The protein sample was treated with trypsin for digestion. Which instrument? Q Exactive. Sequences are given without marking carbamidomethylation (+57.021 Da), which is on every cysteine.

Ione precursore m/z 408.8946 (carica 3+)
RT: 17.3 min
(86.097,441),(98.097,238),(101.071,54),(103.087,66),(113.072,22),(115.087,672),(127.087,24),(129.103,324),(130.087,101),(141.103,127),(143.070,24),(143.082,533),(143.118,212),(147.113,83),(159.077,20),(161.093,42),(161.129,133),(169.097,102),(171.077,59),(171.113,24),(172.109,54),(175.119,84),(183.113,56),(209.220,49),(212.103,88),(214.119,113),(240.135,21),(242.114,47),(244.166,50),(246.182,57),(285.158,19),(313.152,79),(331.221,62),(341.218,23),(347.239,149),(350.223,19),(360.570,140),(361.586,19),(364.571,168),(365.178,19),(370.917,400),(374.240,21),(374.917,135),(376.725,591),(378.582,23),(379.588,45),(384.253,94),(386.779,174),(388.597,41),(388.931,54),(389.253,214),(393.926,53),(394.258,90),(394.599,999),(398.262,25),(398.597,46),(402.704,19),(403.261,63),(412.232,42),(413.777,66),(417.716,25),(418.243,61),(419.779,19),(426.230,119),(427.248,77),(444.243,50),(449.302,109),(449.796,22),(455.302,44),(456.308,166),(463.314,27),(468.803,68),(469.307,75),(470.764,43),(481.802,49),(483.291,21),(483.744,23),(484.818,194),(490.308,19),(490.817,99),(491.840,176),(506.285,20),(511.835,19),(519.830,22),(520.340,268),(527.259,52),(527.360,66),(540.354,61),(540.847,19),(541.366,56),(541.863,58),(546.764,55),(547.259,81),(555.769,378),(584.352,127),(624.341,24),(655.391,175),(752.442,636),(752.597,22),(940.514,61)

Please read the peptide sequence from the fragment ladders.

The precursor is at m/z 408.8946, its charge is 3+, and its neutral mass is 1223.662 Da.

y-ion series, C-terminus onward, starting at 19.018 (water plus a proton):
y1 147.113: +128.095 = K
y2 244.166: +97.053 = P
y3 341.218: +97.052 = P
y5 584.352: +243.134 = a gap, perhaps D + K, or R + S
y6 655.391: +71.039 = A
y7 752.442: +97.051 = P
y9 940.514: +188.072 = a gap, perhaps G + M, or S + T
Gap from the last y ion to MH+: 284.16 = a gap, perhaps Q + R

b ions read from the N-terminal end; the starting point is a proton (1.007):
b2 143.082: +142.075 = perhaps A + A
b3 214.119: +71.037 = A
b4 285.158: +71.039 = A

The steps fix [142.075 Da]AA[188.072 Da]PA[243.134 Da]PPK, where a mass stands for residues that they leave open.

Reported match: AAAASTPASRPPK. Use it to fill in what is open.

142.075 Da is AA, whose residues add up to 142.074.
188.072 Da is ST, whose residues add up to 188.080.
243.134 Da is SR, whose residues add up to 243.133.
Calculated mass 1223.662 Da; observed 1223.662 Da.

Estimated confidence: 99%
Identified fragments: 115.087 (a2) | 129.103 (y1-H2O) | 130.087 (y1-NH3) | 143.082 (b2) | 147.113 (y1) | 171.113 (y3 2+) | 214.119 (b3) | 244.166 (y2) | 285.158 (b4) | 341.218 (y3) | 376.725 (y7 2+) | 412.232 (internal PASR) | 418.243 (y8-H2O 2+) | 427.248 (y8 2+) | 470.764 (y9 2+) | 506.285 (y10 2+) | 584.352 (y5) | 655.391 (y6) | 752.442 (y7) | 940.514 (y9)